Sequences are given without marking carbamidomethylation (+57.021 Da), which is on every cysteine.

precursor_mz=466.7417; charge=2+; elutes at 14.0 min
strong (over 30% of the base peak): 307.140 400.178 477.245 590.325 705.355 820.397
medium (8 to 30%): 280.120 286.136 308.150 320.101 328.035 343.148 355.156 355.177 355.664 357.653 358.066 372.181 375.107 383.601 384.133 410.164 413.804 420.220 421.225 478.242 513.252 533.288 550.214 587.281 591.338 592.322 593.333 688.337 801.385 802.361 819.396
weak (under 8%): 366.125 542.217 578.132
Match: LNDIGICK 99%
Mods: only the fixed ones
Calculated monoisotopic mass: 931.4797 Da
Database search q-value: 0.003
Observed mass: 931.469 Da
Order not fixed by the main ion series: C7-K8
Peak identities: int. DIG 286.14 | y(2) 307.14 | int. NDIG 400.18 | y(3) 420.22 | y(4) 477.25 | b(5) 513.25 | y(5) 590.33 | y(6)-NH3 688.34 | y(6) 705.36 | y(7)-H2O 801.39 | y(7)-NH3 802.36 | y(7) 819.40 | y(7) iso1 820.40

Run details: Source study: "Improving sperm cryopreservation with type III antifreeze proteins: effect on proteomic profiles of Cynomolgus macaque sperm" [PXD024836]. Sample conditions: organism: Macaca fascicularis; material: sperm. The sample was digested using trypsin. Mass spectrometer used: timsTOF Pro.